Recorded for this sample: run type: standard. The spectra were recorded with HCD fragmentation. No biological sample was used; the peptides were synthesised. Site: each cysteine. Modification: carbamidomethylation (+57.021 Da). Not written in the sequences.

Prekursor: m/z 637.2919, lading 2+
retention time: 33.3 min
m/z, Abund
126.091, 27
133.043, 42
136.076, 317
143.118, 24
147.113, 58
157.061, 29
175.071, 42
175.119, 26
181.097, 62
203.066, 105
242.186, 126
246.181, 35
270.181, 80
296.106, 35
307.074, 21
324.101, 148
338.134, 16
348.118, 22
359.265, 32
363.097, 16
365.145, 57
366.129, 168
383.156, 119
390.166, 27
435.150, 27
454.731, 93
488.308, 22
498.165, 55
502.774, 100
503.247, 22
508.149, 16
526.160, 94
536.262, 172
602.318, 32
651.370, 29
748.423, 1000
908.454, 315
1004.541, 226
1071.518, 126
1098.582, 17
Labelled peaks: 147.113: y1 +K, 246.181: y2 +V, 359.265: y3 +I, 488.308: y4 +E, 651.370: y5 +Y, 748.423: y6 +P, 908.454: y7 +C, 454.731: y7++, 1071.518: y8 +Y, 536.262: y8++, 203.066: b2 +SD, 366.129: b3 +Y, 526.160: b4 +C, 348.118: b3-H2O, 508.149: b4-H2O, 175.071: a2, 338.134: a3, 498.165: a4, 296.106: internal YC-CO, 324.101: internal YC, 390.166: internal PYE, 503.247: internal PYEI, 602.318: internal PYEIV, 133.043: Imm-C(cam), 136.076: Imm-Y
Leading candidate: SDYCPYEIVK, 99%
Chemical formula: C57H84N12O19S
Monoisotopic mass: 1272.5696 Da
Matched intensity: 76%
Bonds covered: 8 of 9
Observed mass: 1272.569 Da